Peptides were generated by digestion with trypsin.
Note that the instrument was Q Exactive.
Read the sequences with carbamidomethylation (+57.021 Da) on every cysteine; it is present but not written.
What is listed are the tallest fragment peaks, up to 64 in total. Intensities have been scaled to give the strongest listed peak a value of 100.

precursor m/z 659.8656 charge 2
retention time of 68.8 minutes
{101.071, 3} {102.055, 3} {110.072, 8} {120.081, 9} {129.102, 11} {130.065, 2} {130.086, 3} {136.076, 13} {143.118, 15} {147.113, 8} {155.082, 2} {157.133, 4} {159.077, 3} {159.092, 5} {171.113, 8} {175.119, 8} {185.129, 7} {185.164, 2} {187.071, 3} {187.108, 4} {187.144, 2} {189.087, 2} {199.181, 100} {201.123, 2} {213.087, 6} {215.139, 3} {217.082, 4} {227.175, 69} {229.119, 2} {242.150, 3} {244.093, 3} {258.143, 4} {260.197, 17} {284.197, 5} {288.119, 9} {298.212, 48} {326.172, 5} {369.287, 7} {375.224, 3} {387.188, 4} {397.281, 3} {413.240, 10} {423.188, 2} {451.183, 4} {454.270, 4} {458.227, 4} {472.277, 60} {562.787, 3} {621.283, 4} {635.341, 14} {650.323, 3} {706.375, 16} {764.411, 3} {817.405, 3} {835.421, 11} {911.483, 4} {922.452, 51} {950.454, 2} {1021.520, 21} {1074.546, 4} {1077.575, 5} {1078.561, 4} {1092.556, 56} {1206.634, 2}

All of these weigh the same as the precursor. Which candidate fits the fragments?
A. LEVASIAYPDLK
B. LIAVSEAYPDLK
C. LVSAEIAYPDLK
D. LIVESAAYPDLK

Best fit: B
Ion types: b and y; matched: 7 for A, 13 for B, 6 for C and 8 for D.

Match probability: 99%
Fragment annotation: immonium E = 102.055, y1-H2O = 129.102, y1-NH3 = 130.086, immonium Y = 136.076, int. AV-CO = 143.118, y1 = 147.113, int. IA-CO = 157.133, int. AV = 171.113, int. IA = 185.129, int. VS = 187.108, int. SE-CO = 189.087, a2 = 199.181, int. DL-CO = 201.123, int. PD = 213.087, int. SE = 217.082, b2 = 227.175, int. DL = 229.119, int. AVS = 258.143, y2 = 260.197, int. IAV = 284.197, int. SEA = 288.119, b3 = 298.212, int. PDL = 326.172, a4 = 369.287, y3 = 375.224, int. AVSE = 387.188, b4 = 397.281, int. SEAY = 451.183, y4-H2O = 454.270, y4 = 472.277, y5 = 635.341, y6 = 706.375, y7-H2O = 817.405, y7 = 835.421, y8 = 922.452, y9 = 1021.520, y10-H2O = 1074.546, y10 = 1092.556